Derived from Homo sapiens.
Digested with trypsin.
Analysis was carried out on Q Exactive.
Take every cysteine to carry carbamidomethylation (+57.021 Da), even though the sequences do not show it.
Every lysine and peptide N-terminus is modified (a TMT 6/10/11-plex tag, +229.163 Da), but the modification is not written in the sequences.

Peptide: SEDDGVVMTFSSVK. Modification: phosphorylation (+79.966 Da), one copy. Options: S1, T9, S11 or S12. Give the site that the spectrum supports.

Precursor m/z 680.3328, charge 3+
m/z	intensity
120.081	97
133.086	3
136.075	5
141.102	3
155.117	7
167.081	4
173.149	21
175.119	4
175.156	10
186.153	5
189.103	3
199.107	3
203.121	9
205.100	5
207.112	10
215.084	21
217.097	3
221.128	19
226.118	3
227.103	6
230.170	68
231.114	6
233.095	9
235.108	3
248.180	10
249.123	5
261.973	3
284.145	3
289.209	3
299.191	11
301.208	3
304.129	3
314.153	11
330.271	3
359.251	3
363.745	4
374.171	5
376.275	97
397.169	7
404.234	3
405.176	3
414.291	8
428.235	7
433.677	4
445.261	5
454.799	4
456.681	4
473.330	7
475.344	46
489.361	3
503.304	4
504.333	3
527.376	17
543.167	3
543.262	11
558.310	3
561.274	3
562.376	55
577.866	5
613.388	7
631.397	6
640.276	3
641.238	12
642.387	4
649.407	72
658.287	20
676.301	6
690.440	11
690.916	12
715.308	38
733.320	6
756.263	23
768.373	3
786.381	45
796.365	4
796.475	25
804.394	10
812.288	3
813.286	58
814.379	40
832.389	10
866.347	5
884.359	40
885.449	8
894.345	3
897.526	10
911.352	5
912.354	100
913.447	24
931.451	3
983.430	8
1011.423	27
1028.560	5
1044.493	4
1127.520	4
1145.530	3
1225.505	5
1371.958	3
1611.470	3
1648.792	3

Placement on S1 fits b5 at 813.286, b6 at 912.354 and b7 at 1011.423; placement on T9 does not. Judged by y4 at 649.407, b5 at 813.286 and b6 at 912.354, the fit is to S1 and not to S11. Checked against y4 at 649.407, b5 at 813.286 and b6 at 912.354: S1 fits, no fit for S12. Assigned site S1: S[Phospho]EDDGVVMTFSSVK.

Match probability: 99%
Interpreted peaks:
ion	m/z
Imm-F	120.081
VM-CO internal	203.121
MT-CO internal	205.100
FS-CO internal	207.112
MT-H2O internal	215.084
FS-H2O internal	217.097
TF-CO internal	221.128
cleaved tag	230.170
VM internal	231.114
MT internal	233.095
FS internal	235.108
TF internal	249.123
y1-NH3	359.251
y1	376.275
b1	397.169
b2-H3PO4	428.235
y2	475.344
b3-H3PO4	543.262
y3	562.376
y4-H2O	631.397
b3	641.238
y4	649.407
b4-H3PO4	658.287
b5-H3PO4	715.308
b4	756.263
y5	796.475
b5	813.286
b6-H3PO4	814.379
a6	884.359
b6-H2O	894.345
y6	897.526
b6	912.354
b7-H3PO4	913.447
a7	983.430
b7	1011.423
y7	1028.560
b8-H3PO4	1044.493
b9-H3PO4	1145.530
b9-H2O	1225.505